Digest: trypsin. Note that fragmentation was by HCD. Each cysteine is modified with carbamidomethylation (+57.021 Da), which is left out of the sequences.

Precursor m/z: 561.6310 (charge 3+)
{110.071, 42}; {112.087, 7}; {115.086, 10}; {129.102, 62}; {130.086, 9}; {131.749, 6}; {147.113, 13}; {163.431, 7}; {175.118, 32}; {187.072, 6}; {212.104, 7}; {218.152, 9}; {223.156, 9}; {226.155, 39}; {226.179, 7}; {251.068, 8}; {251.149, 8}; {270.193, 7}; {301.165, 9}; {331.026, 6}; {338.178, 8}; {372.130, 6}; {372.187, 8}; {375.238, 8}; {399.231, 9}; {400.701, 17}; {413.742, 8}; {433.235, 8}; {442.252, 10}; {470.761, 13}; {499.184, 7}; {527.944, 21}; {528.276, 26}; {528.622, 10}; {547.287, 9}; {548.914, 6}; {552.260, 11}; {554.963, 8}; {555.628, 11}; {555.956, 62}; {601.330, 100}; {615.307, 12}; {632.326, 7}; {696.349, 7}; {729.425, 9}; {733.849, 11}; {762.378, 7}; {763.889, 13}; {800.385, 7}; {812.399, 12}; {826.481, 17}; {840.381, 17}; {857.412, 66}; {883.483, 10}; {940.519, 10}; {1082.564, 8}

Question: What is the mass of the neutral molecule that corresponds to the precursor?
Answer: The calculation (m/z − 1.00728) × 3 returns 1681.871 Da.

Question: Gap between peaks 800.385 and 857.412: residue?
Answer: A difference of 57.027 is observed; it matches glycine (G), residue mass 57.021.

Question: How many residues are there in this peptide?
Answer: It has 15 residues.

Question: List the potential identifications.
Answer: RLEESQGGPKPETVR
Confidence: secure, 99%

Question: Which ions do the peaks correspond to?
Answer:
  112.087 R-NH3 immonium
  175.118 y1
  212.104 GGP internal
  226.155 PK internal
  270.193 b2
  301.165 y5 2+
  372.187 b6 2+
  375.238 y3
  399.231 b3
  400.701 b7 2+
  413.742 y7 2+
  442.252 y8 2+
  470.761 y9 2+
  528.276 b4
  555.628 precursor-H2O 3+
  555.956 precursor-NH3 3+
  601.330 y5
  615.307 b5
  696.349 b13-H2O 2+
  729.425 y6
  763.889 y14 2+
  800.385 b7
  826.481 y7
  840.381 b8-NH3
  857.412 b8
  883.483 y8
  940.519 y9
  1082.564 b10

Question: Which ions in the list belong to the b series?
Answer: b2, b3, b4, b5, b6, b7, b8 and b10.

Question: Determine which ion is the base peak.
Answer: The ion at m/z 601.330 is y5, corresponding to the last 5 residues (PETVR), charge 1+.